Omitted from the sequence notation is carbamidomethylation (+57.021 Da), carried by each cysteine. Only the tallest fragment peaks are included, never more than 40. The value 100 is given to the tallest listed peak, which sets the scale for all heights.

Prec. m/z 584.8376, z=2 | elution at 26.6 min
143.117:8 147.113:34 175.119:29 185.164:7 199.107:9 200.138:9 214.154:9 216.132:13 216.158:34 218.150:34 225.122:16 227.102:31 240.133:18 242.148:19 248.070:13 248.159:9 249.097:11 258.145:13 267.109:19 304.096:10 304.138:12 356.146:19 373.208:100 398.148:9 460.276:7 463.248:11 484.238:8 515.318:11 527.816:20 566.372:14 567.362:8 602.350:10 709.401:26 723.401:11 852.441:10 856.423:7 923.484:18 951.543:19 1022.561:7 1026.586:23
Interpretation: RQIPVDLEAK, fairly high, 90%
Mods: none
Explained intensity: 17%
Species: Bos taurus
Measured neutral mass: 1167.661 Da
Ions assigned:
143.117 8 n/a
147.113 34 y1
175.119 29 n/a
185.164 7 n/a
199.107 9 n/a
200.138 9 y2-18
214.154 9 n/a
216.132 13 n/a
216.158 34 n/a
218.150 34 y2
225.122 16 n/a
227.102 31 n/a
240.133 18 n/a
242.148 19 n/a
248.070 13 n/a
248.159 9 n/a
249.097 11 n/a
258.145 13 n/a
267.109 19 n/a
304.096 10 n/a
304.138 12 n/a
356.146 19 n/a
373.208 100 n/a
398.148 9 n/a
460.276 7 y4
463.248 11 n/a
484.238 8 n/a
515.318 11 n/a
527.816 20 n/a
566.372 14 n/a
567.362 8 n/a
602.350 10 n/a
709.401 26 b6
723.401 11 n/a
852.441 10 n/a
856.423 7 n/a
923.484 18 n/a
951.543 19 n/a
1022.561 7 b9
1026.586 23 n/a
Apparently also in the isolation window: SCAEFLTQSK (2+), giving b2 248.070, y4 463.248, y6 723.401, y7 852.441, y8 923.484

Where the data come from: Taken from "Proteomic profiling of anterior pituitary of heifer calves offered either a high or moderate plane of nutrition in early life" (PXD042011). Source species: Bos taurus. Experimental condition: material: anterior pituitary; time: 21 weeks of age. Protease: trypsin. Fragment spectra were generated by HCD and measured on Q Exactive HF.